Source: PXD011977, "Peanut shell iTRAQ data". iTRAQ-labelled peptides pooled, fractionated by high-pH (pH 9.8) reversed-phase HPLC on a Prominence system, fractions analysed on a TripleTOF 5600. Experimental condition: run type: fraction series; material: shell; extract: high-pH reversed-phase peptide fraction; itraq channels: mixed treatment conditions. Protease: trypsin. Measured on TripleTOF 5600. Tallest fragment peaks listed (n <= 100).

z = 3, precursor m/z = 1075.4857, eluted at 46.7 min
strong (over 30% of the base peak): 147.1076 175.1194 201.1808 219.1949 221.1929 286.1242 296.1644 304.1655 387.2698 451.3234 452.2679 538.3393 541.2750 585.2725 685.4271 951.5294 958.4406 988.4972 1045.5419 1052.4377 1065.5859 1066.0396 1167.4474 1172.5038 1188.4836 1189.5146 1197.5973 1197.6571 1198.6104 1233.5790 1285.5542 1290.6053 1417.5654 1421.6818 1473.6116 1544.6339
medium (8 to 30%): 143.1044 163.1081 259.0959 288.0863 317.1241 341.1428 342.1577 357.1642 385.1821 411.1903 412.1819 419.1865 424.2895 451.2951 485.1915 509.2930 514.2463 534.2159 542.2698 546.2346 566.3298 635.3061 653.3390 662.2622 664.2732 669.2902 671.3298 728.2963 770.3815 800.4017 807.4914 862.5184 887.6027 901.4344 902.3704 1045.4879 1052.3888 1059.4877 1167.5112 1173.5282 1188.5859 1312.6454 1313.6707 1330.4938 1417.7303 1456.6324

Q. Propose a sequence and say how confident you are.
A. (+304.21)-FGGM(+15.99)GMGDDPMGAMGAMGGMGGMDFSK(+304.21) (highly likely)

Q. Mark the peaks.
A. y1 = 451.32; y3 = 685.43; y6 = 988.50; y7 = 1045.54; y9 = 1233.58; y10 = 1290.61; b2 = 509.29; b3 = 566.33; b5 = 770.38; b6 = 901.43; b7 = 958.44; b9 = 1188.48; b10 = 1285.55; b12 = 1473.61; b13 = 1544.63; a1 = 424.29; a3 = 538.34; internal PMG = 286.12

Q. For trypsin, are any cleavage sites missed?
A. No missed sites.

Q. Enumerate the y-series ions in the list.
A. y1, y3, y6, y7, y9 and y10.

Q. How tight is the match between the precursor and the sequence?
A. A theoretical m/z of 1075.4692 puts the error at +15.3 ppm.